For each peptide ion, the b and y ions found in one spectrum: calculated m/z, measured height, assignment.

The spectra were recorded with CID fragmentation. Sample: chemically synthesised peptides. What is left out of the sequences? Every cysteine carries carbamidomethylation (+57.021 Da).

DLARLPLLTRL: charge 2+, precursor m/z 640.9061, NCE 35
• 583.393,100 y10++
• 526.851,50 y9++
• 712.472,27 y6+
• 825.556,13 y7+
• 575.359,13 b10++
• 892.561,10 b8+
• 456.257,7 b4+
• 779.477,6 b7+
• 569.341,5 b5+
• 993.609,4 b9+
• 229.118,3 b2+
• 491.332,3 y8++
• 413.281,3 y7++
• 502.335,2 y4+
• 389.251,2 y3+
• 615.419,2 y5+
• 300.155,2 b3+
• 497.308,1 b9++
• 288.203,1 y2+
• 356.739,1 y6++
• 666.393,1 b6+
• 390.242,1 b7++
• 1149.710,1 b10+
• 1052.694,1 y9+
• 446.784,1 b8++
• 308.213,1 y5++
• 981.657,1 y8+
• 333.700,1 b6++
• 285.174,1 b5++
• 1165.778,1 y10+

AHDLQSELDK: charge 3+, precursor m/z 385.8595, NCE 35
• 283.140,100 b5++
• 591.298,77 y5+
• 375.224,40 y3+
• 504.266,37 y4+
• 296.153,25 y5++
• 324.130,15 b3+
• 437.214,15 b4+
• 565.273,14 b5+
• 326.656,14 b6++
• 505.233,10 b9++
• 262.140,9 y2+
• 147.113,6 y1+
• 252.637,6 y4++
• 416.724,5 y7++
• 391.177,4 b7++
• 447.719,4 b8++
• 652.305,3 b6+
• 209.103,3 b2+
• 719.357,2 y6+
• 188.116,1 y3++
• 781.348,1 b7+
• 474.238,1 y8++
• 894.432,1 b8+
• 162.569,1 b3++

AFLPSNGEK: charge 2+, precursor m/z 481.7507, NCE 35
• 631.305,100 y6+
• 332.197,40 b3+
• 219.113,36 b2+
• 744.389,34 y7+
• 372.698,29 y7++
• 333.177,5 y3+
• 816.389,4 b8+
• 446.232,2 y8++
• 316.156,2 y6++
• 687.346,2 b7+
• 630.325,2 b6+
• 429.250,2 b4+
• 147.113,1 y1+
• 276.155,1 y2+
• 534.252,1 y5+
• 516.282,1 b5+
• 224.114,1 y4++
• 447.220,1 y4+
• 267.630,1 y5++
• 891.457,1 y8+

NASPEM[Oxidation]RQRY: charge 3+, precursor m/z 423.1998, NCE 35
• 541.756,100 y8++
• 498.240,45 y7++
• 186.087,16 b2+
• 577.275,14 y9++
• 499.215,12 b5+
• 385.192,9 y5++
• 543.759,3 b9++
• 273.119,2 b3+
• 466.241,1 y3+
• 449.714,1 y6++
• 401.679,1 b7++
• 465.709,1 b8++
• 233.624,1 y3++
• 182.081,1 y1+
• 311.675,1 y4++

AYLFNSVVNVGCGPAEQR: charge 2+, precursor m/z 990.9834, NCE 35
• 874.384,100 y8+
• 1087.495,51 y10+
• 1186.563,34 y11+
• 1107.583,33 b10+
• 973.452,23 y9+
• 657.331,21 y6+
• 817.362,19 y7+
• 817.391,19 y15++
• 795.404,10 b7+
• 894.472,9 b8+
• 600.310,8 y5+
• 1324.635,8 b12+
• 1372.664,7 y13+
• 1285.632,6 y12+
• 1486.707,6 y14+
• 432.220,4 y3+
• 1164.605,4 b11+
• 303.178,3 y2+
• 1678.789,3 b16+
• 1381.657,3 b13+
• 873.933,3 y16++
• 1008.515,3 b9+
• 1549.747,3 b15+
• 609.303,2 b5+
• 1806.848,2 b17+
• 743.857,2 y14++
• 495.260,1 b4+
• 348.192,1 b3+
• 696.335,1 b6+
• 1633.775,1 y15+
• 643.320,1 y12++
• 503.257,1 y4+
• 955.465,1 y17++
• 1478.710,1 b14+
• 544.251,1 y10++
• 487.230,1 y9++
• 686.836,1 y13++
• 593.785,1 y11++
• 1746.859,1 y16+

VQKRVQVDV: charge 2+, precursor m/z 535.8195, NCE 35
• 477.280,100 b8++
• 486.285,56 y8++
• 419.767,23 b7++
• 843.505,18 y7+
• 739.457,13 b6+
• 611.399,13 b5+
• 228.134,9 b2+
• 838.526,6 b7+
• 715.410,6 y6+
• 422.256,5 y7++
• 512.330,4 b4+
• 370.232,4 b6++
• 233.113,4 y2+
• 332.182,2 y3+
• 460.240,2 y4+
• 953.553,1 b8+
• 306.203,1 b5++
• 356.229,1 b3+
• 559.309,1 y5+
• 971.563,1 y8+

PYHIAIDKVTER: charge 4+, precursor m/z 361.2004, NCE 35
• 466.264,100 y8++
• 430.745,83 y7++
• 405.209,56 y3+
• 405.711,56 b7++
• 448.914,54 y11+++
• 398.182,45 b3+
• 504.278,16 y4+
• 522.806,14 y9++
• 511.266,10 b4+
• 256.137,9 b4++
• 469.758,8 b8++
• 304.162,8 y2+
• 252.642,8 y4++
• 582.303,7 b5+
• 348.873,6 y9+++
• 175.119,6 y1+
• 747.400,4 y6+
• 199.595,4 b3++
• 695.388,4 b6+
• 632.373,3 y5+
• 810.414,3 b7+
• 313.508,2 b8+++
• 519.293,2 b9++
• 380.213,2 b10+++
• 287.499,2 y7+++
• 203.108,1 y3++
• 591.336,1 y10++
• 348.197,1 b6++
• 261.123,1 b2+
• 211.462,1 y5+++
• 634.338,1 b11++
• 860.484,1 y7+
• 931.521,1 y8+
• 938.509,1 b8+

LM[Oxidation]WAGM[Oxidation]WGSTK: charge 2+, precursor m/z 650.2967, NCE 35
• 1039.467,100 y9+
• 782.350,36 y7+
• 853.387,27 y8+
• 261.127,19 b2+
• 593.755,15 y10++
• 518.243,14 b4+
• 447.206,12 b3+
• 578.293,8 y5+
• 392.214,7 y4+
• 520.237,6 y9++
• 722.300,4 b6+
• 908.379,4 b7+
• 725.329,4 y6+
• 335.193,3 y3+
• 965.401,2 b8+
• 575.265,2 b5+
• 1052.433,2 b9+
• 1153.480,2 b10+
• 248.160,1 y2+
• 1186.502,1 y10+
• 427.197,1 y8++
• 363.168,1 y6++

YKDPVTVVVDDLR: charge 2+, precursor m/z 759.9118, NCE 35
• 1112.631,100 y10+
• 1227.658,62 y11+
• 1231.620,50 b11+
• 407.193,48 b3+
• 288.203,42 y2+
• 716.394,38 y6+
• 916.510,26 y8+
• 292.166,21 b2+
• 803.430,16 b7+
• 678.380,16 y12++
• 815.462,14 y7+
• 408.235,13 y7++
• 617.325,12 y5+
• 403.230,11 y3+
• 1116.594,11 b10+
• 603.314,9 b5+
• 518.257,9 y4+
• 704.361,9 b6+
• 902.498,8 b8+
• 614.333,8 y11++
• 1015.578,7 y9+
• 1344.705,6 b12+
• 556.819,6 y10++
• 1001.567,5 b9+
• 501.287,4 b9++
• 504.245,3 b4+
• 508.293,2 y9++
• 402.219,1 b7++
• 1355.753,1 y12+

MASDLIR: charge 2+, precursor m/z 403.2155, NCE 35
• 603.346,100 y5+
• 674.383,38 y6+
• 203.085,31 b2+
• 175.119,26 y1+
• 516.314,6 y4+
• 288.203,4 y2+
• 290.117,4 b3+
• 631.312,3 b6+
• 518.228,3 b5+
• 302.177,1 y5++
• 337.695,1 y6++

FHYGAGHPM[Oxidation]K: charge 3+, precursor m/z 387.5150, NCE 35
• 438.705,100 y8++
• 285.135,48 b2+
• 507.235,23 y9++
• 507.716,23 b9++
• 357.174,15 y7++
• 391.201,12 y3+
• 448.198,7 b3+
• 633.278,6 b6+
• 317.143,5 b6++
• 328.663,5 y6++
• 264.634,3 y4++
• 713.340,3 y7+
• 294.148,2 y2+
• 585.281,2 y5+
• 528.260,2 y4+
• 147.113,2 y1+
• 434.198,2 b8++
• 656.318,2 y6+
• 293.144,2 y5++
• 196.104,1 y3++
• 505.219,1 b4+
• 770.337,1 b7+
• 576.257,1 b5+
• 224.603,1 b3++
• 253.113,1 b4++
• 143.071,1 b2++
• 876.403,1 y8+
• 867.390,1 b8+
• 385.672,1 b7++